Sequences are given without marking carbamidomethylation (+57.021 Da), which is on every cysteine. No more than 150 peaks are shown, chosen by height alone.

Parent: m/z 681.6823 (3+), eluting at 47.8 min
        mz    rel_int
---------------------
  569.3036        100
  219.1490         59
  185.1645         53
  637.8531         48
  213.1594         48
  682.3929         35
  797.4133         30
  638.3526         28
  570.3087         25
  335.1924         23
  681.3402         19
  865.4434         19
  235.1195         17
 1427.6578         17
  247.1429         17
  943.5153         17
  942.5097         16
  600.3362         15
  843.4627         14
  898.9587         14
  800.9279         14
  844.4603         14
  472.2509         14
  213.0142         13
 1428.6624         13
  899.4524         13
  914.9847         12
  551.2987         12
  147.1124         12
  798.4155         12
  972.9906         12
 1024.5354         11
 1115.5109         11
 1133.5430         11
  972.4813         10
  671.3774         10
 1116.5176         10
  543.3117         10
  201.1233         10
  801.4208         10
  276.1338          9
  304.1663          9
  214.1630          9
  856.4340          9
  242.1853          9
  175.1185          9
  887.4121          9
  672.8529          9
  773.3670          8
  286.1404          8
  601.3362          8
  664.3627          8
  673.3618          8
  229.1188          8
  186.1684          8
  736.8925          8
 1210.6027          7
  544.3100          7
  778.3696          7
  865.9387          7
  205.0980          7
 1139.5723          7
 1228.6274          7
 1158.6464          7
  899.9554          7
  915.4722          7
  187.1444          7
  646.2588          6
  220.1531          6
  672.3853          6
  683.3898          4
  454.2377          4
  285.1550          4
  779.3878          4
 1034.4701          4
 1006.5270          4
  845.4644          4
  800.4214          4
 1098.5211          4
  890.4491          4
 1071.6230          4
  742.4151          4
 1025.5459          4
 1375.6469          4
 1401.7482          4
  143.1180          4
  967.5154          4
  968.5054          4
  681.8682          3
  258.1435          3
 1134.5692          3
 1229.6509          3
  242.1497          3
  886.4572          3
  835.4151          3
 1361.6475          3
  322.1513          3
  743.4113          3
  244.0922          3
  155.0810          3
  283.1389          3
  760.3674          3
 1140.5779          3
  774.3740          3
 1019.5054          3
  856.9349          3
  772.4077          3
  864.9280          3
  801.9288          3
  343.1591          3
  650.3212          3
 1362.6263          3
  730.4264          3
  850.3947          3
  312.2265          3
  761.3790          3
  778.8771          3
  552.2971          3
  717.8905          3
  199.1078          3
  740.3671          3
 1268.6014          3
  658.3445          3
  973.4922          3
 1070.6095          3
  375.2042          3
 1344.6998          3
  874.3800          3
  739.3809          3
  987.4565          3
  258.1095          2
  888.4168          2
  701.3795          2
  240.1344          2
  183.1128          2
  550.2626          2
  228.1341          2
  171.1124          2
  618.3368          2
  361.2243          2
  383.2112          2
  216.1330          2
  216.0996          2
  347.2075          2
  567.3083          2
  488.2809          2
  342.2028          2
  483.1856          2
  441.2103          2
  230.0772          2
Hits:
- VFGALKGCADGGIDIPHSTK (99%)
PTMs: only the fixed ones
Formula: C89H143N25O28S
Theoretical neutral mass: 2042.0255 Da
Error: -0.2 ppm
Share of listed intensity explained: 47%
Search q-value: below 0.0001
Precursor neutral mass: 2042.025 Da
Fragment annotation:
147.1124 y1 +K
335.1924 y3 +ST
472.2509 y4 +H
569.3036 y5 +P
285.1550 y5^2
797.4133 y7 +DI
967.5154 y9 +GI
1024.5354 y10 +G
1139.5723 y11 +D
1210.6027 y12 +A
1427.6578 y14 +GC
778.3696 y15^2 +K
898.9587 y18^2 +GAL
972.4813 y19^2 +F
247.1429 b2 +VF
304.1663 b3 +G
375.2042 b4 +A
488.2809 b5 +L
1019.5054 b10
1133.5430 b12 +GG
1361.6475 b14 +ID
454.2377 y4-18
551.2987 y5-18
1006.5270 y10-18
890.4491 y18-17^2
886.4572 b9-18
1115.5109 b12-18
1228.6274 b13-18
219.1490 a2
347.2075 a4
143.1180 internal GI-28
171.1124 internal GI
201.1233 internal ID-28
205.0980 internal FG
228.1341 internal GGI
229.1188 internal ID
230.0772 internal DGG
235.1195 internal PH
242.1497 internal GAL
242.1853 internal LK
244.0922 internal ADG
276.1338 internal FGA
286.1404 internal GID
322.1513 internal PHS
342.2028 internal IDI
343.1591 internal DGGI
220.1531 a2 13C
552.2971 y5-18 13C
570.3087 y5 13C
778.8771 y15^2 13C
798.4155 y7 13C
899.4524 y18^2 13C
899.9554 y18^2 13C2
972.9906 y19^2 13C
973.4922 y19^2 13C2
1025.5459 y10 13C
1116.5176 b12-18 13C
1140.5779 y11 13C
1428.6624 y14 13C

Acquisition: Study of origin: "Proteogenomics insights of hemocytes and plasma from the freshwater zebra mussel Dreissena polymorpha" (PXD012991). The biological source of the sample is Dreissena polymorpha. Digested with trypsin. Instrument for these spectra: Q Exactive.